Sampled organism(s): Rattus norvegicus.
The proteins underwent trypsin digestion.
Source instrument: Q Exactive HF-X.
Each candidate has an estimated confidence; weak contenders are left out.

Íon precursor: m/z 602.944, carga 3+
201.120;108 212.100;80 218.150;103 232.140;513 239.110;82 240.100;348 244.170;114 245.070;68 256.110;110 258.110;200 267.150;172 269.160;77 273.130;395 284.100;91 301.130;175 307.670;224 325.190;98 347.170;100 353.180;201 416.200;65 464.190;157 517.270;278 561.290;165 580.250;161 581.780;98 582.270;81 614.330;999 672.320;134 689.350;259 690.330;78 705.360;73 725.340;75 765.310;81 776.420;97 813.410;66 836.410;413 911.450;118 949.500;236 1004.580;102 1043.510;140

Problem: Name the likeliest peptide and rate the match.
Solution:
1. NWYYHTEAQPGLDGR	0.99

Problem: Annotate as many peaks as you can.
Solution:
| m/z | ion |
|---|---|
| 614.330 | y6 |
| 232.140 | y2 |
| 273.130 | a2 |
| 517.270 | y5 |
| 307.670 | y6^2+ |
| 301.130 | b2 |
| 464.190 | b3 |
| 1043.510 | y10 |
| 672.320 | y12^2+ |
| 347.170 | y3 |
| 581.780 | y11-18^2+ |
| 284.100 | b2-17 |
| 582.270 | y11-17^2+ |
| 813.410 | y8 |

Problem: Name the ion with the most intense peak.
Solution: The identity of the m/z 614.330 peak is y6: the last 6 residues (PGLDGR), charge 1+.

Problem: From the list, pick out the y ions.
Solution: y2, y3, y5, y6, y8, y10 and y12.

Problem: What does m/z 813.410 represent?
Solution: m/z 813.410 is labelled y8, which refers to the last 8 residues (AQPGLDGR), charge 1+.

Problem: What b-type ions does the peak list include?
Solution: b2 and b3.